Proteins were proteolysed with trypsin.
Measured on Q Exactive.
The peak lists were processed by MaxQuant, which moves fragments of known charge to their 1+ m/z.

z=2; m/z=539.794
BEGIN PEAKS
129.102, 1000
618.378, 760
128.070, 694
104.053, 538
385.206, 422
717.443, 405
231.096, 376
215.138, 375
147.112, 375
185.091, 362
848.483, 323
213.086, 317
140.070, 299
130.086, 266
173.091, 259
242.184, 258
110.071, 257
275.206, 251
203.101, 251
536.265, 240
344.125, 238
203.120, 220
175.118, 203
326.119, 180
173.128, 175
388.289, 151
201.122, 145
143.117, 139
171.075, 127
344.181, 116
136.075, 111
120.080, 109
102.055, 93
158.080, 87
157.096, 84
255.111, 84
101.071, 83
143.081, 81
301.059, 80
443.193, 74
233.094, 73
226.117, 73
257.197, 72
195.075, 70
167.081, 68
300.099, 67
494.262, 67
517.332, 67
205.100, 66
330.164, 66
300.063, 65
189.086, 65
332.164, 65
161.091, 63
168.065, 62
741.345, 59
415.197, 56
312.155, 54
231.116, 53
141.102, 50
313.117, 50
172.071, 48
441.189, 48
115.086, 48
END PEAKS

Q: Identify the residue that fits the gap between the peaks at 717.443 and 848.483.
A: The spacing comes out at 131.040. That corresponds to methionine (M), residue mass 131.040.

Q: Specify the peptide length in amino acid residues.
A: Peptide length = 9 residues.

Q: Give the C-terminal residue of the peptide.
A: Lysine (K)

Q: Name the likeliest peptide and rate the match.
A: {"ETMVTELKK": "99%"}

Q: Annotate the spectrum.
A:
* 129.102 = y1-H2O
* 618.378 = y5
* 104.053 = imm(M)
* 717.443 = y6
* 231.096 = b2
* 147.112 = y1
* 848.483 = y7
* 213.086 = b2-H2O
* 130.086 = y1-NH3
* 275.206 = y2
* 203.101 = a2
* 344.125 = b3-H2O
* 388.289 = y3
* 344.181 = TEL internal
* 102.055 = a1
* 443.193 = b4-H2O
* 257.197 = y2-H2O
* 517.332 = y4
* 330.164 = VTE internal
* 332.164 = TMV internal
* 312.155 = VTE-H2O internal

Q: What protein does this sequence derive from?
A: Phosphomannomutase (DASC09_009370, A0AAV5QFT5, Saccharomycopsis crataegensis), residues 160 to 168.

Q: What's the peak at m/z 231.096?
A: What appears at m/z 231.096 is b2, namely the first 2 residues (ET), charge 1+.

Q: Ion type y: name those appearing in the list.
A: y1, y2, y3, y4, y5, y6 and y7.

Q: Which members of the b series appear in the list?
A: b2.